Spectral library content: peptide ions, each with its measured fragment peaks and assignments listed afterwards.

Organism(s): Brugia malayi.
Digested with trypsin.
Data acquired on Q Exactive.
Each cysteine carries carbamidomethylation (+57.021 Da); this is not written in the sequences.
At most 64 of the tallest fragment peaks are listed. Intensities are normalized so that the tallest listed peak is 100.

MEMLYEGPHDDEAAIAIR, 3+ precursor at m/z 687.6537
102.055   16 [E immonium]
104.053   85 [M immonium]
110.071   44 [H immonium]
114.511   7
120.080   42
121.205   7
129.102   10
130.065   7
136.075   56 [Y immonium]
156.113   10
157.133   8
158.092   8 [y1-NH3]
167.081   9
172.115   12
174.129   7
175.118   29 [y1]
185.092   8
188.074   36
201.123   8
211.973   7
217.135   16 [internal ML-CO]
233.095   70 [a2]
245.131   7 [internal ML]
261.090   100 [b2]
284.854   7
304.873   8
322.934   8
324.355   8
327.769   8
329.484   7
350.136   7 [internal YEG]
359.239   14 [y3]
392.130   25 [b3]
404.887   7
434.484   8
452.162   9
477.173   8
543.358   11 [y5]
555.776   14 [y10++]
594.219   8
604.306   11 [y11++]
604.806   13 [y11++ isotope]
614.394   11 [y6]
632.816   19 [y12++]
671.649   14
675.381   11
697.336   17 [y13++]
698.944   8
743.437   14 [y7]
778.867   47 [y14++]
779.368   61 [y14++ isotope]
809.975   9
835.409   46 [y15++]
858.463   17 [y8]
900.933   40 [y16++]
901.432   53 [y16++ isotope]
965.451   18 [y17++]
973.489   27 [y9]
1121.527   9
1159.106   8
1208.878   8
1393.648   10
1958.631   8
2099.252   8
Confidence: almost certain

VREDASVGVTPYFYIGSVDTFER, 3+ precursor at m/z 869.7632
110.071   12
115.086   7
119.049   10
120.081   42 [b2-NH3++]
129.102   9
136.075   54 [Y immonium]
159.112   10
171.075   7
175.118   24 [y1]
181.158   11
201.123   7 [internal VT]
233.127   31 [internal PY-CO]
239.149   6 [b2-NH3]
240.133   7 [internal ASV-H2O]
249.123   6 [internal TF]
249.158   8
258.143   8 [internal ASV]
261.122   34 [internal PY]
277.117   7 [internal FE]
283.143   12 [internal YF-CO]
311.138   6 [internal YF]
408.190   10 [internal PYF]
500.244   18 [b4]
507.761   7 [b10++]
508.263   9 [b10++ isotope]
543.259   8
547.284   6 [b11-H2O++]
552.275   33 [y4]
556.787   6
574.012   7
640.301   9 [b6-H2O]
652.619   7
658.312   7 [b6]
667.300   22 [y5]
688.479   6
700.715   6
711.854   11
738.371   6
765.400   6
766.369   10 [y6]
792.883   18 [b14++]
797.382   23 [y13++]
814.403   26 [b8]
853.398   21 [y7]
885.476   12 [a9]
892.411   8 [y8-H2O]
910.423   100 [y8]
913.467   20 [b9]
919.473   7
970.486   7
986.515   12 [a10]
996.503   25 [b10-H2O]
1014.519   43 [b10]
1023.506   42 [y9]
1081.203   6
1186.568   28 [y10]
1253.696   6
1274.624   16 [b12]
1333.629   12 [y11]
1421.696   9 [b13]
1593.738   16 [y13]
1594.750   17 [y13 isotope]
2150.137   7
2171.625   6
Confidence: almost certain